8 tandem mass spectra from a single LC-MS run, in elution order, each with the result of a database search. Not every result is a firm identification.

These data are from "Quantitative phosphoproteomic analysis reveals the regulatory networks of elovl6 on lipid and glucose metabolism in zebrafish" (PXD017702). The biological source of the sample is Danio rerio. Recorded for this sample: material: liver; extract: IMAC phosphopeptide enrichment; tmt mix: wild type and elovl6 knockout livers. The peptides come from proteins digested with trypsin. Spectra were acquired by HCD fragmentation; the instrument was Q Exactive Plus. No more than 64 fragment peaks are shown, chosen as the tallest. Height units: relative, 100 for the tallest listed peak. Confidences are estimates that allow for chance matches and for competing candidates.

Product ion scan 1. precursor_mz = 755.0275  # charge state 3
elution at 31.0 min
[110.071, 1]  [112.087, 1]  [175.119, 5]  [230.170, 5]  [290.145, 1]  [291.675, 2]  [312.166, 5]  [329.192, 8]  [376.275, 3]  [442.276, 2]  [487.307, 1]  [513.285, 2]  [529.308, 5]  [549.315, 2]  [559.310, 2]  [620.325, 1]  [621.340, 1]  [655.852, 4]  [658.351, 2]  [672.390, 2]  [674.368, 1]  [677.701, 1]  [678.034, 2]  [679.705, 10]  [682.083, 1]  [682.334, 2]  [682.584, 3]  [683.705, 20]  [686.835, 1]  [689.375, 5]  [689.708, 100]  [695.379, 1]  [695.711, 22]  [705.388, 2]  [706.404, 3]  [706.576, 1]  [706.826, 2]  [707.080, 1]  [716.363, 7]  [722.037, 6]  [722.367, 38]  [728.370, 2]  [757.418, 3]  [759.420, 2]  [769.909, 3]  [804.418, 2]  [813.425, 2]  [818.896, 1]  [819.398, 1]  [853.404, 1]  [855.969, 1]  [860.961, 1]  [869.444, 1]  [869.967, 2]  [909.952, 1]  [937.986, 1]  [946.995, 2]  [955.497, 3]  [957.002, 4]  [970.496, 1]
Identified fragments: 175.119 is y1 +R, 329.192 is y3 +PG, 442.276 is y4 +L, 529.308 is y5 +S, 658.351 is y6 +E, 757.418 is y7 +V, 487.307 is b3 +(tmt)-GIS, 672.390 is b5 +GQ, 759.420 is b6 +S, 312.166 is y3-NH3, 970.496 is y10-H3PO4, 549.315 is b9-H3PO4++, 621.340 is b11-H3PO4++, 818.896 is b14-H3PO4++, 722.367 is precursor-H3PO4+++, 112.087 is imm R-NH3, 230.170 is intact tag, 819.398 is b14-H3PO4++ isotope
Putative IDs:
1) (tmt)-GISGQSLS(ph)RGSS(ph)VESLPGR [75%]
2) (tmt)-GISGQS(ph)LSRGSS(ph)VESLPGR [10%]
3) (tmt)-GISGQSLS(ph)RGS(ph)SVESLPGR [10%]
The doubt is over which residue is modified.

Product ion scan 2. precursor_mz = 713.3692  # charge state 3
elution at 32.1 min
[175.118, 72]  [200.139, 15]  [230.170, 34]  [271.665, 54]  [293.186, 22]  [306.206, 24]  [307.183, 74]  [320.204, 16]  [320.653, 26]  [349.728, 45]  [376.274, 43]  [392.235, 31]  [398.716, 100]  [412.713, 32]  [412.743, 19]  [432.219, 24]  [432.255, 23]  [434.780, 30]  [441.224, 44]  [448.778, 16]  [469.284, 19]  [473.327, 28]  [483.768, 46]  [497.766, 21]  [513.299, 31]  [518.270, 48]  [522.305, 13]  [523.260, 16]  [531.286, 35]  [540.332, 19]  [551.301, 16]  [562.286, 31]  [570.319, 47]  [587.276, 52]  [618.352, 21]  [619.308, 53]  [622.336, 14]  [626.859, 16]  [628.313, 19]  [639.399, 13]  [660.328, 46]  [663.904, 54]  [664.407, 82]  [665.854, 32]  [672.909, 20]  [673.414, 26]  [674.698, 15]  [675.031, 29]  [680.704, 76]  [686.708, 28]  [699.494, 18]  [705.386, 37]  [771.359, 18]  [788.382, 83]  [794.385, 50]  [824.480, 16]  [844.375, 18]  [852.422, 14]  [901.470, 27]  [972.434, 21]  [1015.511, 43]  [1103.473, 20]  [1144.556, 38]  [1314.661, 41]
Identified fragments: 175.118 is y1 +R, 432.219 is y3 +QE, 531.286 is y4 +V, 660.328 is y5 +E, 788.382 is y6 +Q, 901.470 is y7 +I, 1015.511 is y8 +N, 1144.556 is y9 +E, 1314.661 is y11 +GI, 320.653 is b3++ +(tmt)-RSS(ph), 412.713 is b5++ +AI, 441.224 is b6++ +G, 497.766 is b7++ +I, 562.286 is b8++ +E, 619.308 is b9++ +N, 771.359 is y6-NH3, 271.665 is b3-H3PO4++, 307.183 is b4-H3PO4++, 392.235 is b6-H3PO4++, 448.778 is b7-H3PO4++, 513.299 is b8-H3PO4++, 570.319 is b9-H3PO4++, 626.859 is b10-H3PO4++, 680.704 is precursor-H3PO4+++, 230.170 is intact tag
Putative IDs:
1) (tmt)-RSS(ph)AIGIENIQEVQER [75%]
2) (tmt)-RS(ph)SAIGIENIQEVQER [15%]
The doubt is over which residue is modified.

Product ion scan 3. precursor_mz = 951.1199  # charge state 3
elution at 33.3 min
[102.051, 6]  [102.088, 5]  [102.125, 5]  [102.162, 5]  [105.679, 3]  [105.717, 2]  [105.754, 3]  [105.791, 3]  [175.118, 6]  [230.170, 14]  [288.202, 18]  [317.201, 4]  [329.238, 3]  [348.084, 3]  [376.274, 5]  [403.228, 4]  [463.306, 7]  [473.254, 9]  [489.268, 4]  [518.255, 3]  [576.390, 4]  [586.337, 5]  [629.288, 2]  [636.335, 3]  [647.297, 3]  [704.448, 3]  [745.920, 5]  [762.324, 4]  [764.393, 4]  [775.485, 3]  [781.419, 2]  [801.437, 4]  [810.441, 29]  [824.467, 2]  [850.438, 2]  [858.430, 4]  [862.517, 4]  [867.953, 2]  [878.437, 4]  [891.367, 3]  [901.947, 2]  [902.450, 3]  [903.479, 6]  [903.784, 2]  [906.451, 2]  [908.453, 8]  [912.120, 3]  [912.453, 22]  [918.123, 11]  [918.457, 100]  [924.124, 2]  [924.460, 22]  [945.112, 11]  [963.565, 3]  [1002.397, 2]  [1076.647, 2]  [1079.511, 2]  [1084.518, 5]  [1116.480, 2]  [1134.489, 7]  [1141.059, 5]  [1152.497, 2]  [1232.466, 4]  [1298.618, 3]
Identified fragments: 376.274 is y1 +K(tmt), 463.306 is y2 +S, 576.390 is y3 +L, 704.448 is y4 +Q, 775.485 is y5 +A, 862.517 is y6 +S, 963.565 is y7 +T, 1076.647 is y8 +L, 745.920 is y11++ +REE, 810.441 is y12++ +E, 867.953 is y13++ +D, 1084.518 is y17++, 1141.059 is y18++ +L, 317.201 is b1 +(tmt)-S, 1232.466 is b9, 801.437 is y12-H2O++, 473.254 is b3-H3PO4, 586.337 is b4-H3PO4, 1134.489 is b9-H3PO4, 918.457 is precursor-H3PO4+++, 945.112 is precursor-H2O+++, 230.170 is intact tag
Putative IDs:
1) (tmt)-SSS(ph)LGSC(cam)EDEREELTSAQLSK(tmt) [65%]
2) (tmt)-SS(ph)SLGSC(cam)EDEREELTSAQLSK(tmt) [30%]
The doubt is over which residue is modified.

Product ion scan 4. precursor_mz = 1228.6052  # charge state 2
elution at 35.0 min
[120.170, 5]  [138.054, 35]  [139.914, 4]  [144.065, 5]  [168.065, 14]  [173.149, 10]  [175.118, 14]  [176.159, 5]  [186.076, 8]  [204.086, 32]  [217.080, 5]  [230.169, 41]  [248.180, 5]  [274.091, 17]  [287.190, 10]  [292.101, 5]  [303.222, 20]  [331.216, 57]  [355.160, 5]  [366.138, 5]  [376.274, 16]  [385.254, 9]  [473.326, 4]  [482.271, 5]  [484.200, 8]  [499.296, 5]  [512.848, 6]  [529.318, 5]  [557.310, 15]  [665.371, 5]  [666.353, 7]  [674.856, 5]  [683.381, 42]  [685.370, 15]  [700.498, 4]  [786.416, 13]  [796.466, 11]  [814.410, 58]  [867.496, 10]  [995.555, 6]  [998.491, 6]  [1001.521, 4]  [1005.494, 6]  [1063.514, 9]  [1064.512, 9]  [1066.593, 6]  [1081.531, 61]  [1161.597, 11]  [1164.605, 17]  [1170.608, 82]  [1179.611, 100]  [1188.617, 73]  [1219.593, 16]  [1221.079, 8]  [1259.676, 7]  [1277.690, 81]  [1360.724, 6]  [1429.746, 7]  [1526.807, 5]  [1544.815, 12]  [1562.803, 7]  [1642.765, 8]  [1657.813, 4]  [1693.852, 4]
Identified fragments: 175.118 is y1 +R, 385.254 is y3 +PL, 499.296 is y4 +N, 683.381 is y6 +PS, 796.466 is y7 +L, 867.496 is y8 +A, 995.555 is y9 +Q, 1066.593 is y10 +A, 1277.690 is y12 +PN, 331.216 is b1 +(tmt)-T, 557.310 is b3 +PE, 685.370 is b4 +Q, 814.410 is b5 +E, 998.491 is b7 +PS, 482.271 is y4-NH3, 665.371 is y6-H2O, 666.353 is y6-NH3, 1259.676 is y12-H2O, 1360.724 is y13-H3PO4, 1544.815 is y15-H3PO4, 1081.531 is b8-H3PO4, 303.222 is a1, 529.318 is a3, 786.416 is a5, 1179.611 is precursor-H3PO4++, 1219.593 is precursor-H2O++, 355.160 is int. PEQ, 484.200 is int. PEQE, 230.169 is intact tag
Putative IDs:
1) (tmt)-TPEQEPST(ph)PNAQALPSNPLR [98%]
Precursor mass error: +0.5 ppm
Bond coverage: 14 of 19
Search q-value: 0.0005
Order taken from the database: P2-E3, P6-S7, P9-N10, P15-S16, P18-L19

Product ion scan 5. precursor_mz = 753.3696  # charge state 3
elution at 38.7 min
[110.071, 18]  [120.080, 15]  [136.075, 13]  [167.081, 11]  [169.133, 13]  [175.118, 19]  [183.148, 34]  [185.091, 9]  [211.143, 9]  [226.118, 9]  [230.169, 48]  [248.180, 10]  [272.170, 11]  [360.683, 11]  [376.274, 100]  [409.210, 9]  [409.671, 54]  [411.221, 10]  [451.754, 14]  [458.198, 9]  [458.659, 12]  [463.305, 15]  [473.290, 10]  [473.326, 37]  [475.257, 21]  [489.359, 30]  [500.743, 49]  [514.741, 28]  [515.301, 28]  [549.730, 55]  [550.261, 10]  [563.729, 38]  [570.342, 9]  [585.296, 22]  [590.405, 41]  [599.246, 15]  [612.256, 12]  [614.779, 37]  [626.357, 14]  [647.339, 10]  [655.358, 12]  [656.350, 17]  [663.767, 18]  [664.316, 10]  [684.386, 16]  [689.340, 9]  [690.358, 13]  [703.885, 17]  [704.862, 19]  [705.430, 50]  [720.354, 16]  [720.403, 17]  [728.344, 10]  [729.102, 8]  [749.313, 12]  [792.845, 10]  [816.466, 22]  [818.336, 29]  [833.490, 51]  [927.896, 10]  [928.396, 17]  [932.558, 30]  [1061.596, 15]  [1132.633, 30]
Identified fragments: 376.274 is y1 +K(tmt), 489.359 is y2 +I, 590.405 is y3 +T, 705.430 is y4 +D, 833.490 is y5 +Q, 932.558 is y6 +V, 1061.596 is y7 +E, 1132.633 is y8 +A, 612.256 is b3 +(tmt)-S(ph)SQ, 749.313 is b4 +H, 458.659 is b5++ +S(ph), 563.729 is b7++ +PI, 599.246 is b8++ +A, 663.767 is b9++ +E, 816.466 is y5-NH3, 818.336 is b5-H3PO4, 409.671 is b5-H3PO4++, 458.198 is b6-H3PO4++, 514.741 is b7-H3PO4++, 550.261 is b8-H3PO4++, 614.779 is b9-H3PO4++, 664.316 is b10-H3PO4++, 728.344 is b11-H3PO4++, 183.148 is int. PI-CO, 211.143 is int. PI, 411.221 is int. PIAE, 110.071 is imm H, 230.169 is intact tag
Putative IDs:
1) (tmt)-S(ph)SQHS(ph)PIAEVQDTIK(tmt) [65%]
2) (tmt)-SS(ph)QHS(ph)PIAEVQDTIK(tmt) [35%]
The doubt is over which residue is modified.

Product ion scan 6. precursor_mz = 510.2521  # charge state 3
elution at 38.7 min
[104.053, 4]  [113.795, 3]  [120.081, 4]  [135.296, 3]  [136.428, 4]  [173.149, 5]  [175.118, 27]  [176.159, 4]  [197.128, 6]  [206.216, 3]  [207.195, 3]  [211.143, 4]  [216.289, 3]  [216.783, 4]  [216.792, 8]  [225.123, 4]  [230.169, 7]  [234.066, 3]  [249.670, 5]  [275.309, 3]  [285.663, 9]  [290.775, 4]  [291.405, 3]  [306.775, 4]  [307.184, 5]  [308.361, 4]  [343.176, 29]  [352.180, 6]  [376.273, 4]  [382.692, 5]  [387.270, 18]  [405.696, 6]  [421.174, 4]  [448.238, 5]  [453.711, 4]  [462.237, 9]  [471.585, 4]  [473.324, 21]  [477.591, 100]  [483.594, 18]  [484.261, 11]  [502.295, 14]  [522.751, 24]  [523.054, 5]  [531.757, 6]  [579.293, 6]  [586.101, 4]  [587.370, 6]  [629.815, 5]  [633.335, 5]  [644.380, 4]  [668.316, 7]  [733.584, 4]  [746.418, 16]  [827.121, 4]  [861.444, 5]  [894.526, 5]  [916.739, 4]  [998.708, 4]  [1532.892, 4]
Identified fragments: 175.118 is y1 +R, 387.270 is y3 +LV, 502.295 is y4 +D, 633.335 is y5 +M, 746.418 is y6 +L, 861.444 is y7 +D, 285.663 is b3-H3PO4++, 343.176 is b4-H3PO4++, 522.751 is b7-H3PO4++, 579.293 is b8-H3PO4++, 477.591 is precursor-H3PO4+++, 104.053 is imm M, 230.169 is intact tag
Putative IDs:
1) (tmt)-S(ph)RDDLMDLVR [99%]
Precursor mass error: +1.7 ppm
Bond coverage: 6 of 9
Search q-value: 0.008
Order taken from the database: S1-D3, L8-V9

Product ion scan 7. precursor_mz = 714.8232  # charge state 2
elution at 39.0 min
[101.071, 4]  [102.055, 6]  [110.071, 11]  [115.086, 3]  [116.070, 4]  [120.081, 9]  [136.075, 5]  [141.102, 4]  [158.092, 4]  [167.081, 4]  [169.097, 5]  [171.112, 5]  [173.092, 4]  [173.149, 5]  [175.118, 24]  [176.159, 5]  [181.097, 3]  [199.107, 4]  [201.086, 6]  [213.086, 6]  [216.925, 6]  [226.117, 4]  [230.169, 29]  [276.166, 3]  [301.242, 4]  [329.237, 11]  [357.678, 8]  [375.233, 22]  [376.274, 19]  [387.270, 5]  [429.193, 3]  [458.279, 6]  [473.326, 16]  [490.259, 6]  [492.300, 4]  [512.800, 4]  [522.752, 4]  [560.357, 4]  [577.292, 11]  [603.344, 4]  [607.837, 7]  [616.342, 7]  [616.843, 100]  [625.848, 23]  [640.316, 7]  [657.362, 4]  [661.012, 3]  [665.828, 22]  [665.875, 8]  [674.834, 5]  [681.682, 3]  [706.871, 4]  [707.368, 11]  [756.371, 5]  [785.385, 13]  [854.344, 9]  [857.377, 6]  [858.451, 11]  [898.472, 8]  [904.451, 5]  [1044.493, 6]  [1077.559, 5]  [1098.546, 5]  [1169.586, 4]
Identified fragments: 175.118 is y1 +R, 375.233 is y3 +LS, 490.259 is y4 +D, 603.344 is y5 +L, 329.237 is b1 +(tmt)-V, 492.300 is b2 +Y, 158.092 is y1-NH3, 301.242 is a1, 665.828 is precursor-H3PO4++, 136.075 is imm Y, 230.169 is intact tag
Putative IDs:
1) (tmt)-VYS(ph)S(ph)LDLSR [75%]
2) (tmt)-VY(ph)S(ph)SLDLSR [15%]
3) (tmt)-VY(ph)SS(ph)LDLSR [10%]
The doubt is over which residue is modified.

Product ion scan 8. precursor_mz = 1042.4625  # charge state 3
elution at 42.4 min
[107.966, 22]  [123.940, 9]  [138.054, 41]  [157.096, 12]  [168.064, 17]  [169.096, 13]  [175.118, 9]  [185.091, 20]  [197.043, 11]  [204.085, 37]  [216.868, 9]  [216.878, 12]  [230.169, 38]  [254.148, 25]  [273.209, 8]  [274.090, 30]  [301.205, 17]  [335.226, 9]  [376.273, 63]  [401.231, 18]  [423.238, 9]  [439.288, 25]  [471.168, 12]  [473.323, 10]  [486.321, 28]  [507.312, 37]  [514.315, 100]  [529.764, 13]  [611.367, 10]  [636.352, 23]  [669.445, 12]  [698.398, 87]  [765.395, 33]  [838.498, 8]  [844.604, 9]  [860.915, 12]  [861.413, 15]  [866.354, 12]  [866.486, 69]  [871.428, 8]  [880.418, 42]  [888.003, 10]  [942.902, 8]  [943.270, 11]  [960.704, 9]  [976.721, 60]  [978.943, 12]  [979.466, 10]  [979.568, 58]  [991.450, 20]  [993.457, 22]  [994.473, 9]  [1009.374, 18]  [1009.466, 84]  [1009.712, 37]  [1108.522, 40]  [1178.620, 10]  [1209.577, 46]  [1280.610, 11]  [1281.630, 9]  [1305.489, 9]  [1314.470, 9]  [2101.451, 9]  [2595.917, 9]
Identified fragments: 376.273 is y1 +K(tmt), 507.312 is y2 +M, 636.352 is y3 +E, 765.395 is y4 +E, 880.418 is y5 +D, 1009.466 is y6 +E, 1108.522 is y7 +V, 1209.577 is y8 +T, 1280.610 is y9 +A, 1009.374 is y15++, 401.231 is b2 +(tmt)-GN, 514.315 is b3 +L, 611.367 is b4 +P, 698.398 is b5 +S, 866.486 is b7 +PA, 979.568 is b8 +L, 991.450 is y6-H2O, 486.321 is a3, 157.096 is int. PS-CO, 169.096 is int. PA, 185.091 is int. PS, 230.169 is intact tag
Putative IDs:
1) (tmt)-GNLPSPALES(ph)S(ph)DSSNATVEDEEMK(tmt) [25%]
2) (tmt)-GNLPSPALESS(ph)DS(ph)SNATVEDEEMK(tmt) [20%]
3) (tmt)-GNLPSPALES(ph)SDS(ph)SNATVEDEEMK(tmt) [20%]
4) (tmt)-GNLPSPALESS(ph)DSS(ph)NATVEDEEMK(tmt) [10%]
The doubt is over which residue is modified.